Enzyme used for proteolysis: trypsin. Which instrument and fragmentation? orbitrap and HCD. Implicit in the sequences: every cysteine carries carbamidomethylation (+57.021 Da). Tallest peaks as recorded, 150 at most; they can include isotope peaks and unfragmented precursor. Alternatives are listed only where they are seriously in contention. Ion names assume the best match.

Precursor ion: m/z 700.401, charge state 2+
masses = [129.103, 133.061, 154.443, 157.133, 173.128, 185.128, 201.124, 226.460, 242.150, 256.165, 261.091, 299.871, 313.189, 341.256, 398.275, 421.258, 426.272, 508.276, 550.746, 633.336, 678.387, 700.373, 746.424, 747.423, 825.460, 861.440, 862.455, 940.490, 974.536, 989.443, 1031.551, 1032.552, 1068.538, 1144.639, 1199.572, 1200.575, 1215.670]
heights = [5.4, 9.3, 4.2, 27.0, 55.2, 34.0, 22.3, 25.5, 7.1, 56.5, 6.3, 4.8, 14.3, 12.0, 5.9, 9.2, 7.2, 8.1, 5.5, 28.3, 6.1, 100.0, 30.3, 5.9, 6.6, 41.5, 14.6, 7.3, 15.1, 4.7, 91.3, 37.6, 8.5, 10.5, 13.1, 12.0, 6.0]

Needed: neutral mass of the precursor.
Evaluating 2 × (m/z − 1.00728) gives 1398.787 Da.

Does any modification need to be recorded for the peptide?
None to report.

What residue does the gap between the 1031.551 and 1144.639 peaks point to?
For a gap of 113.088, the match is leucine or isoleucine (L/I), with residue mass 113.084.

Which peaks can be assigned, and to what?
421.258 y3 +VFR, 633.336 y5 +PD, 746.424 y6 +L, 861.440 y7 +D, 974.536 y8 +I, 1031.551 y9 +G, 1144.639 y10 +I, 1215.670 y11 +A, 185.128 b2 +LA, 256.165 b3 +A, 426.272 b5 +IG, 157.133 a2, 398.275 a5, 242.150 int. AIG, 313.189 int. AAIG, 747.423 y6+i, 1032.552 y9+i

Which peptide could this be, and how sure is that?
LAAIGIDLPDVFR
How sure: very high
Probable second peptide in the scan: TVMENFVAFVDK [z=2] - 201.124 b2, 508.276 y4, 678.387 y6, 1068.538 y9, 1199.572 y10